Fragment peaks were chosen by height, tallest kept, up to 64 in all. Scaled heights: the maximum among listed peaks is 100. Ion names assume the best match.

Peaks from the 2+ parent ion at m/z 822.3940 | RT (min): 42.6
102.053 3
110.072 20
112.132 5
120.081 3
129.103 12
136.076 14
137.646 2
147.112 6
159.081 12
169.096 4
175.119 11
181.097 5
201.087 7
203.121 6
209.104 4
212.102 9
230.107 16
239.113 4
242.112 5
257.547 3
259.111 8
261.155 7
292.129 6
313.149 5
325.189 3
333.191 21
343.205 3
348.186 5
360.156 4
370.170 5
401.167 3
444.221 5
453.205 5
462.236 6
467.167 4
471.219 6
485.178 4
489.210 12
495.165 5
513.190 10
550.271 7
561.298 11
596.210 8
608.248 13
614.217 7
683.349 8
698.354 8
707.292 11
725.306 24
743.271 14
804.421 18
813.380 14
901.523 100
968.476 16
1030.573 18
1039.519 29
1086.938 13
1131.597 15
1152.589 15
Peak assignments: imm(H) = 110.072, y1 = 175.119, y3 = 343.205, MDHT internal = 485.178, b4-H2O = 495.165, b5-H2O = 596.210, b5 = 614.217, y13-H2O++ = 683.349, b6 = 743.271, precursor-H2O++ = 813.380, y9 = 901.523, y10 = 1030.573, y11 = 1131.597
Sequences that fit:
1. EMDHTEPPPAPVPAR - 0.90
Cleavages seen: 5 of 14
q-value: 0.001
Order not shown by the fragments: E1-H4, P7-V12, P13-A14

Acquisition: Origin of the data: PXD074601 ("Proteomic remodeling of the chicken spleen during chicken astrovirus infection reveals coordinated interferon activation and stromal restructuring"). Material from Gallus gallus was analysed. Sample conditions: strain: specific-pathogen-free White Leghorn; material: spleen; time: 4 days post-infection. Proteins were digested with trypsin. Instrument of acquisition: Q Exactive.